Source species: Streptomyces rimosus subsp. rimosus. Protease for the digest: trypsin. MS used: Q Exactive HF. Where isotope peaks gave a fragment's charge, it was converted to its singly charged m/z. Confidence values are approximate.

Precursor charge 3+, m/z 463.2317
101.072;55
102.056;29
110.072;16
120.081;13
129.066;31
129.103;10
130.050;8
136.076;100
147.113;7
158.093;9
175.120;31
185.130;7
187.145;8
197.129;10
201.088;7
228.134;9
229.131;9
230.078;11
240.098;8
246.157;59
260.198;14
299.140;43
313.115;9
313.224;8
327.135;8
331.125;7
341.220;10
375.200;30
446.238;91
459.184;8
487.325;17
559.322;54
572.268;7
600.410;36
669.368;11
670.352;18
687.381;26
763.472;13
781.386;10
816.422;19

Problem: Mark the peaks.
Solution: 101.072 = a2 | 102.056 = imm(E) | 129.066 = b2 | 158.093 = y1-NH3 | 175.120 = y1 | 185.130 = internal LA | 201.088 = internal AE | 229.131 = y2-NH3 | 230.078 = internal ND | 246.157 = y2 | 313.115 = internal NDT-H2O | 331.125 = internal NDT | 375.200 = y3 | 446.238 = y4 | 459.184 = b5 | 559.322 = y5 | 572.268 = b6 | 669.368 = y6-H2O | 670.352 = y6-NH3 | 687.381 = y6 | 816.422 = y7

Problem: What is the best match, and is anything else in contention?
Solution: GANDTLEQLAEAR
Chance of being right: 0.99